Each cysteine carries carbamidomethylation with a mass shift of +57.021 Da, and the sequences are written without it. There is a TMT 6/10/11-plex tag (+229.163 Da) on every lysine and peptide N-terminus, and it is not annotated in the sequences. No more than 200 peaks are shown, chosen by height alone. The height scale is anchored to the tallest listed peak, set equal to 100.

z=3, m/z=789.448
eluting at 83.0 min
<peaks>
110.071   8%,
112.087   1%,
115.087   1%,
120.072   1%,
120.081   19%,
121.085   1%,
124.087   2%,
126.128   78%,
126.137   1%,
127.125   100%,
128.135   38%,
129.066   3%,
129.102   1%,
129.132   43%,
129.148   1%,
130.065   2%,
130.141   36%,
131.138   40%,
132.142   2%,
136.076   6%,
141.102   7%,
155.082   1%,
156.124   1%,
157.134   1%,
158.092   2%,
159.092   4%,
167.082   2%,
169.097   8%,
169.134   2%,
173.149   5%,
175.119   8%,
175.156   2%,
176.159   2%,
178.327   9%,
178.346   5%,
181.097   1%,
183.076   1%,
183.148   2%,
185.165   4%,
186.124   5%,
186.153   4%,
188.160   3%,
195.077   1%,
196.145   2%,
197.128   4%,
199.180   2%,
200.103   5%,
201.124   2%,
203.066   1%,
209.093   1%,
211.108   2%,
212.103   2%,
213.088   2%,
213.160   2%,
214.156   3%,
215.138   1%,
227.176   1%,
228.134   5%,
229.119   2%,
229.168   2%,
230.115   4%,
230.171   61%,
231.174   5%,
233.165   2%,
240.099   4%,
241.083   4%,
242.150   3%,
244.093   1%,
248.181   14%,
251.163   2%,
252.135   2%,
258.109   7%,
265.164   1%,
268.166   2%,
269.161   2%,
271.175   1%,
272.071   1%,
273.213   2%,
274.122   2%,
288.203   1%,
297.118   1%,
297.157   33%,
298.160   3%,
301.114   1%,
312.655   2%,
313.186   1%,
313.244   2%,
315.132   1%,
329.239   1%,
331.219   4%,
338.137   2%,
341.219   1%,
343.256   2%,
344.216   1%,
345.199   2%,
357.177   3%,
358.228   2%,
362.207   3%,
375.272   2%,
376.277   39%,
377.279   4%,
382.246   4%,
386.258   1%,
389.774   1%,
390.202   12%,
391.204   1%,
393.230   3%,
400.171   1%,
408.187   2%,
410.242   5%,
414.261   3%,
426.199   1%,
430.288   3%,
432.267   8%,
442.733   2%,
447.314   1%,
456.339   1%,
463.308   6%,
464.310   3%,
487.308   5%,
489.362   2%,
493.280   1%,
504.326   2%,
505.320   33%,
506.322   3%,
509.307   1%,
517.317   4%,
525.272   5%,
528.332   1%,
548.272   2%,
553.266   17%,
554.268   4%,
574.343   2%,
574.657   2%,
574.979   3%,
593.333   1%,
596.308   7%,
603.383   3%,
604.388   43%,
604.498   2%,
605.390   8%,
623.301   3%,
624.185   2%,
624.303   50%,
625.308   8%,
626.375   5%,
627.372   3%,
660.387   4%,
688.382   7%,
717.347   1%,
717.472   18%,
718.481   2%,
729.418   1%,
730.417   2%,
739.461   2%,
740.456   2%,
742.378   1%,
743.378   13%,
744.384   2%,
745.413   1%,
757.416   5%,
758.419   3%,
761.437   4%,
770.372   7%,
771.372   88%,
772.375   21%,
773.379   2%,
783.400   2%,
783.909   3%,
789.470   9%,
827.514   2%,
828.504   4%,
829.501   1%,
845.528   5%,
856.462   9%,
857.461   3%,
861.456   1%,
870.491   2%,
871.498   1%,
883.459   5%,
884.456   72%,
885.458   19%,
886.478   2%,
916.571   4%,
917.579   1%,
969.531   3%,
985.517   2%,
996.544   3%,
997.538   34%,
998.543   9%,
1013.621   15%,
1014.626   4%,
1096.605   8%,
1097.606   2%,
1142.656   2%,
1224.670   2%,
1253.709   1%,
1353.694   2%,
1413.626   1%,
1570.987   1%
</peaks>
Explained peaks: y1 (376.28); y2 (505.32); y3 (604.39); y4 (717.47); y5 (845.53); y6 (916.57); y7 (1013.62); y8 (1142.66); b1 (390.20); b2 (553.27); b3 (624.30); b4 (771.37); b5 (884.46); b6 (997.54); b7 (1096.61); b8 (1224.67); y2-H2O (487.31); y5-H2O (827.51); y5-NH3 (828.50); y5-H2O 2+ (414.26); a1 (362.21); a2 (525.27); a3 (596.31); a4 (743.38); a5 (856.46); int. PA-CO (141.10); int. PA (169.10); int. LV-CO (185.17); int. LL-CO (199.18); int. AQ (200.10); int. VE-CO (201.12); int. VE-H2O (211.11); int. LV (213.16); int. QI-CO (214.16); int. LL (227.18); int. VQ (228.13); int. VE (229.12); int. QE-CO (230.12); int. QE-H2O (240.10); int. QI (242.15); int. QE (258.11); int. PAQ (297.16); int. AQI (313.19); int. LVQ (341.22); int. VQE (357.18); int. PAQI (410.24); int. QEPA (426.20); int. PAQIV (509.31); imm. F (120.08); imm. Y (136.08); tag ion (230.17); reporter (126.13); reporter (127.13); reporter (128.14); reporter (129.13); reporter (130.14); reporter (131.14); imm. F isotope (121.09); reporter isotope (132.14); tag ion isotope (231.17); int. PAQ isotope (298.16); y1 isotope (377.28); b1 isotope (391.20); y2 isotope (506.32); b2 isotope (554.27); y3 isotope (605.39); b3 isotope (625.31); y4 isotope (718.48); a4 isotope (744.38); b4 isotope (772.38); b4 2nd isotope (773.38); y5-NH3 isotope (829.50); a5 isotope (857.46); b5 isotope (885.46); y6 isotope (917.58); b6 isotope (998.54); y7 isotope (1014.63); b7 isotope (1097.61)
Proposed sequence: CYAFLLVQEPAQIVEK
P(correct): 0.99
Monoisotopic mass: 2365.3121 Da; Backbone bonds with an ion: 15 of 15; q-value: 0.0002; Protein's organism: Homo sapiens; Measured neutral mass: 2365.322 Da

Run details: The sample was taken from Homo sapiens. The study screens proteins in lower extremity arteries from patients with type 2 diabetes and from non-diabetic controls to find therapeutic targets for diabetic vascular complications. Three diabetic and three control artery samples, obtained at amputation, were labelled with a 6-plex TMT and measured together in repeated injections. Sample conditions: material: lower extremity artery. Digestion enzyme: trypsin. Data were collected with HCD fragmentation on TripleTOF 5600.